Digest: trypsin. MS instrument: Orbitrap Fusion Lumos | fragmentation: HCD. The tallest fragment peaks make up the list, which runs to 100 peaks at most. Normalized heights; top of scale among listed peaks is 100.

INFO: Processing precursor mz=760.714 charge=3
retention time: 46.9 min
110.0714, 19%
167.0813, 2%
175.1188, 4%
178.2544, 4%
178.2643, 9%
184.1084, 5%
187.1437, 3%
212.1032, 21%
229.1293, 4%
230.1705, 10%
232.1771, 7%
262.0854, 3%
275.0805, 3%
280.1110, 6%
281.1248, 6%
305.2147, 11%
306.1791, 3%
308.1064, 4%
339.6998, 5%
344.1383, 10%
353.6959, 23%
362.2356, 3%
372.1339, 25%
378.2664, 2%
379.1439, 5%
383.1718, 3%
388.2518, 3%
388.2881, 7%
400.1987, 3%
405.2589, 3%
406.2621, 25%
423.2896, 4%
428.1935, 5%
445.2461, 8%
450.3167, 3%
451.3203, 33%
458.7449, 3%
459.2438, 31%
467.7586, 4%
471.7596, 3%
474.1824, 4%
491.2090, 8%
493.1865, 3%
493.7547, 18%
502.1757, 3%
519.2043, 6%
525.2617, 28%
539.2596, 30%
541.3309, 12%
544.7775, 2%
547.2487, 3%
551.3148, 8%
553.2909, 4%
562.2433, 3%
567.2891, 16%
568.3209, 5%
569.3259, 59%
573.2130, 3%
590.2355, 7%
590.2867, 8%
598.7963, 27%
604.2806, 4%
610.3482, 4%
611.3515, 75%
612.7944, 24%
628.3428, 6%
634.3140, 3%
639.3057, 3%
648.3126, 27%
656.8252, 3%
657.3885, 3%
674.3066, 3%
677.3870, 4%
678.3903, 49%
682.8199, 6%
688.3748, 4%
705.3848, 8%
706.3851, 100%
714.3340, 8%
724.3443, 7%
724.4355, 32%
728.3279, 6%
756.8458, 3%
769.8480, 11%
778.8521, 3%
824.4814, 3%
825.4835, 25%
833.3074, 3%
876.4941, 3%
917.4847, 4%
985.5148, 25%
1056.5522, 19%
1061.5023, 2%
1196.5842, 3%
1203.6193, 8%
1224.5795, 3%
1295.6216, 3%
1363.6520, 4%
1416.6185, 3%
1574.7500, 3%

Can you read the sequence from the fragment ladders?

From precursor m/z 760.714 and charge 3+, the neutral mass comes to 2279.120 Da.

Here is the y series, read from the C-terminus and starting from water plus a proton (19.018):
y1 451.3203: +432.3025 = K(+304.21)
y2 611.3515: +160.0312 = C(+57.02)
y3 724.4355: +113.0840 = L/I
y4 825.4835: +101.0480 = T
y5 985.5148: +160.0313 = C(+57.02)
y6 1056.5522: +71.0374 = A
y7 1203.6193: +147.0671 = F
y8 1363.6520: +160.0327 = C(+57.02)
y10 1574.7500: +211.0980 = a gap, perhaps N + P
Last y -> MH+ (whole peptide): 705.38 = unidentified residues

Take a proton (1.007) as the start and read the b series from the N-terminus:
b1 406.2621: +405.2548 = T with the terminal +304.21
b2 569.3259: +163.0638 = Y
b3 706.3851: +137.0592 = H
b5 917.4847: +211.0996 = a gap, perhaps N + P
b7 1224.5795: +307.0948 = a gap, perhaps C(+57.02) + F
b8 1295.6216: +71.0421 = A

Reading, N- to C-terminus: (tmtpro)-TYH<211.0996>C(cam)FAC(cam)TLC(cam)K(tmtpro) (unresolved stretches are given as masses). I and L are not distinguished.

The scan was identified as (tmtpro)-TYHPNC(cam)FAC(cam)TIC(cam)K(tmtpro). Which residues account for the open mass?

The gap of 211.0996 is PN, calculated 211.096.
Total: 2279.115 Da calculated, 2279.120 Da from the precursor.

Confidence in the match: 0.99
Matched peaks:
H immonium 110.07
int(PN-CO) 184.11
int(PN) 212.10
int(C(cam)T) 262.09
int(NC(cam)) 275.08
int(C(cam)F-CO) 280.11
whole tag 305.21
y2++ 306.18
int(C(cam)F) 308.11
b3++ 353.70
int(PNC(cam)) 372.13
a1+ 378.27
int(C(cam)FA) 379.14
b1+ 406.26
y1+ 451.32
b5++ 459.24
int(NC(cam)FA) 493.19
int(PNC(cam)F) 519.20
b6++ 539.26
a2+ 541.33
b2-H2O+ 551.31
b2+ 569.33
int(PNC(cam)FA) 590.24
b7-NH3++ 604.28
y2+ 611.35
b7++ 612.79
b8-H2O++ 639.31
b8++ 648.31
a3+ 678.39
b3-H2O+ 688.37
b3+ 706.39
y3+ 724.44
b9++ 728.33
b10-H2O++ 769.85
b10++ 778.85
y4+ 825.48
b5+ 917.48
y5+ 985.51
y6+ 1056.55
a7+ 1196.58
y7+ 1203.62
b7+ 1224.58
b8+ 1295.62
y8+ 1363.65
y10+ 1574.75